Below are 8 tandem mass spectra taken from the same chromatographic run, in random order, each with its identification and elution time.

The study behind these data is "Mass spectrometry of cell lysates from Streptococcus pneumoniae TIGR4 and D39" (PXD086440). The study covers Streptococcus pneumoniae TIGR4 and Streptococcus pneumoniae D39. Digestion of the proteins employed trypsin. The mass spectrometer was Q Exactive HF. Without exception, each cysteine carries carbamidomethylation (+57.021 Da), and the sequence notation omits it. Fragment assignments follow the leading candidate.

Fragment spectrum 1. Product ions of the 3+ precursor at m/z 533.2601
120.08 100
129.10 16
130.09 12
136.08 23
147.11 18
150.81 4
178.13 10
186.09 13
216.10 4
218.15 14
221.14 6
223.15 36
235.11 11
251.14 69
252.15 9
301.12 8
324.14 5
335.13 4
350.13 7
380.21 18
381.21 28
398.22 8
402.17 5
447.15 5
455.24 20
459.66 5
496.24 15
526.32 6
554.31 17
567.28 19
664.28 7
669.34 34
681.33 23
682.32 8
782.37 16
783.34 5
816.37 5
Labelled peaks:
120.08 imm(F)
223.15 a(2)
669.34 b(6)
381.21 y(3)
136.08 imm(Y)
681.33 y(6)
455.24 b(4)
567.28 y(5)
147.11 y(1)
380.21 b(3)-H2O
554.31 b(5)
782.37 y(7)
129.10 y(1)-H2O
496.24 y(4)
218.15 y(2)
186.09 internal NA
130.09 y(1)-NH3
235.11 internal YA
301.12 internal NAD
398.22 b(3)
350.13 internal ADY
216.10 internal TN
Peptide: HLFGVDFTNADYAK 99%
Recorded at 67.9 min

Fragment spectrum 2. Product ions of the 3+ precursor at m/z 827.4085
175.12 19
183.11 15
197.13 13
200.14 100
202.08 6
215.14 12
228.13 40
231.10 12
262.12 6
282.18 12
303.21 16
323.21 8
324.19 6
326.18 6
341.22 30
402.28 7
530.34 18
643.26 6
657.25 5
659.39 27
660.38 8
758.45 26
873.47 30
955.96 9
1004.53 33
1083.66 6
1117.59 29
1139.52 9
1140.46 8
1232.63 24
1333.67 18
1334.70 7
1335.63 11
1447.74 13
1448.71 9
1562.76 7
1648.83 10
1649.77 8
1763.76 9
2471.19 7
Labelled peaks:
200.14 a(2)
228.13 b(2)
1004.53 y(8)
341.22 b(3)
873.47 y(7)
1117.59 y(9)
659.39 y(5)
758.45 y(6)
1232.63 y(10)
175.12 y(1)
530.34 y(4)
1333.67 y(11)
303.21 y(2)
197.13 internal LT-H2O
1447.74 y(12)
215.14 internal LT
231.10 internal TE
1648.83 y(14)
323.21 b(3)-H2O
402.28 y(3)
324.19 b(3)-NH3
Peptide: NLLTEFNSNNTDLMDVEQVKR 99%
Recorded at 77.7 min

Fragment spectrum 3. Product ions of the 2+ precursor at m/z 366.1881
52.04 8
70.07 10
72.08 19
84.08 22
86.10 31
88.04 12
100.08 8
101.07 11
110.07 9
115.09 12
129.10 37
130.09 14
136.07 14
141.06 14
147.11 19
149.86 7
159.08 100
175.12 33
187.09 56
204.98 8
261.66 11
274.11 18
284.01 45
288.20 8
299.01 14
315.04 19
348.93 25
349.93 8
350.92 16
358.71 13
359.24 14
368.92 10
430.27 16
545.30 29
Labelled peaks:
159.08 a(2)
175.12 y(1)
86.10 imm(L/I)
545.30 y(5)
430.27 y(4)
359.24 y(3)
88.04 a(1)
288.20 y(2)
Peptide: DADAAIR 98%
Recorded at 31.4 min

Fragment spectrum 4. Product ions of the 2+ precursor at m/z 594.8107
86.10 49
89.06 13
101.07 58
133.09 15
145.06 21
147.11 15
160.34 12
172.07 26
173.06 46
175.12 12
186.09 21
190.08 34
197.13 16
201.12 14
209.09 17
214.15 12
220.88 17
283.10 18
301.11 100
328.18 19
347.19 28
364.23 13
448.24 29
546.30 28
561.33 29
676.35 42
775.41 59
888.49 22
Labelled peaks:
301.11 b(3)
775.41 y(7)
101.07 imm(Q)
86.10 imm(L/I)
173.06 b(2)
676.35 y(6)
561.33 y(5)
448.24 y(4)
347.19 y(3)
145.06 a(2)
186.09 internal GQ
328.18 internal IVD
283.10 b(3)-H2O
147.11 y(1)
Peptide: DGQIVDITAEK 99%
Recorded at 53.5 min

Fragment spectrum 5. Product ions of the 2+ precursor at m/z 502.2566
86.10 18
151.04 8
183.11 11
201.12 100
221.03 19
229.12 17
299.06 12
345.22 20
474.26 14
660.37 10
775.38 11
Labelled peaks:
201.12 a(2)
345.22 y(3)
86.10 imm(L/I)
229.12 b(2)
474.26 y(4)
660.37 y(6)
Peptide: DLDSVELGR 99%
Recorded at 53.4 min

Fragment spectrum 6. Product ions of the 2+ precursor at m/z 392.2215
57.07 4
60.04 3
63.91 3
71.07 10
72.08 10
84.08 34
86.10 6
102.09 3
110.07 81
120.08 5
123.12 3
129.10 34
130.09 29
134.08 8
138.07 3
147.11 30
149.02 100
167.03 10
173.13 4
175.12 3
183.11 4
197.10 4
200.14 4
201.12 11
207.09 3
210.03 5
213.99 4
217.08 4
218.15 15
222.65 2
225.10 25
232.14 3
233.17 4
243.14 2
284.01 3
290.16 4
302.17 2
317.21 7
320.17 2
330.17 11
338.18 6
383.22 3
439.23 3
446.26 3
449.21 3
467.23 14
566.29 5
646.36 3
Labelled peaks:
110.07 imm(H)
129.10 y(1)-H2O
84.08 imm(K-NH3)
147.11 y(1)
130.09 y(1)-NH3
225.10 b(2)
218.15 y(2)
467.23 b(4)
201.12 y(2)-NH3
330.17 internal SIE
72.08 imm(V)
317.21 y(3)
338.18 b(3)
86.10 imm(L/I)
566.29 b(5)
200.14 y(2)-H2O
197.10 a(2)
446.26 y(4)
383.22 p-H2O++
207.09 b(2)-H2O
449.21 b(4)-H2O
439.23 a(4)
60.04 imm(S)
Peptide: HSIEVAK 99%
Recorded at 32.7 min

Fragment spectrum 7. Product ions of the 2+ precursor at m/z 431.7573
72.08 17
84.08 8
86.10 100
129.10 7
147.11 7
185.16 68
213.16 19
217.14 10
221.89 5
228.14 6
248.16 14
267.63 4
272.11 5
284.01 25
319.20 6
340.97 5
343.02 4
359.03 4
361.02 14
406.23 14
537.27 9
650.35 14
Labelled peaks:
86.10 imm(L/I)
185.16 a(2)
213.16 b(2)
72.08 imm(V)
248.16 y(2)
406.23 y(4)
650.35 y(6)
537.27 y(5)
84.08 imm(K-NH3)
147.11 y(1)
129.10 y(1)-H2O
319.20 y(3)
Peptide: IVIMSATK 99%
Recorded at 49.2 min

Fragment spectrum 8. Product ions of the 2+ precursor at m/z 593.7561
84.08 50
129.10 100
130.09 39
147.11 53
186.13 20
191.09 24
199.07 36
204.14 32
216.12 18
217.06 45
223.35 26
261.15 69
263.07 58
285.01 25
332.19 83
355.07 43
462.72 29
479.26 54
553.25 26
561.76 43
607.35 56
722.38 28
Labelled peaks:
129.10 y(1)-H2O
332.19 y(4)
261.15 y(3)
263.07 b(2)
607.35 y(6)
479.26 y(5)
147.11 y(1)
84.08 imm(K-NH3)
561.76 p-CH4SO++
130.09 y(1)-NH3
199.07 b(2)-CH4SO
204.14 y(2)
462.72 y(9)++
722.38 y(7)
186.13 y(2)-H2O
Peptide: M[Oxidation]DSDDKFAGGK 99%
Recorded at 33.6 min